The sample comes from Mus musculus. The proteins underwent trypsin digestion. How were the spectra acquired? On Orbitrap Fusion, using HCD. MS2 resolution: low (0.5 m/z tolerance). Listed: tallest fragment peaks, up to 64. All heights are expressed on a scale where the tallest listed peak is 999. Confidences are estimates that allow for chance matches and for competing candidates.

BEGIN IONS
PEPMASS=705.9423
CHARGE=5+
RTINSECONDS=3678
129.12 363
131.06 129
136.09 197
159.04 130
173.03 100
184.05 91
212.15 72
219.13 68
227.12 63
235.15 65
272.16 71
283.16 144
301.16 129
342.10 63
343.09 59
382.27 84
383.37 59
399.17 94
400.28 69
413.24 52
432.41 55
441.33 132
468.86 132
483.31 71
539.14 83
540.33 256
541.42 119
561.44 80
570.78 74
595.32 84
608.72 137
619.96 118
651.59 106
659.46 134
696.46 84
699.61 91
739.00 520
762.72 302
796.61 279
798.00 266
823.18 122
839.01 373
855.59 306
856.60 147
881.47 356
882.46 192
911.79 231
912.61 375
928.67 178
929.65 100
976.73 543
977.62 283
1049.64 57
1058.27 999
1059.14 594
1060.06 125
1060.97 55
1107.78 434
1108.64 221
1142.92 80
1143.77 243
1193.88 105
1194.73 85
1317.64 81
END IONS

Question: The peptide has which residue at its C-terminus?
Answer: It is arginine (R).

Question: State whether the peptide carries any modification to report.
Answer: None to report.

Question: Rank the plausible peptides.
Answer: SAKPVGPEDMGATAVYELDTEKDRDAQSIFER 0.99

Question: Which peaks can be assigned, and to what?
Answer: 131.06 a2, 136.09 immonium Y, 159.04 b2, 441.33 b9++, 483.31 b5, 540.33 b6, 541.42 b6 iso1, 561.44 y9++, 570.78 b12++, 651.59 y16+++ or y5, 739.00 y18+++, 762.72 y19+++, 798.00 y13++, 839.01 y22+++, 855.59 y14++, 881.47 b9, 882.46 b9 iso1, 976.73 y16++, 1058.27 y17++, 1107.78 y18++, 1142.92 y19++, 1193.88 y20++

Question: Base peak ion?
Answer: m/z: 1058.27 | Ion: y17++ | Description: the last 17 residues (YELDTEKDRDAQSIFER), charge 2+

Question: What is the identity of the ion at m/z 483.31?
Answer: m/z 483.31 corresponds to b5, i.e. the first 5 residues (SAKPV), charge 1+.

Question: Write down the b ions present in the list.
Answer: b2, b5, b6, b9 and b12.

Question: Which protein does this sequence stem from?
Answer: Ring finger protein 113A1 (Rnf113a1, Q8R3P8), residues 103 to 134.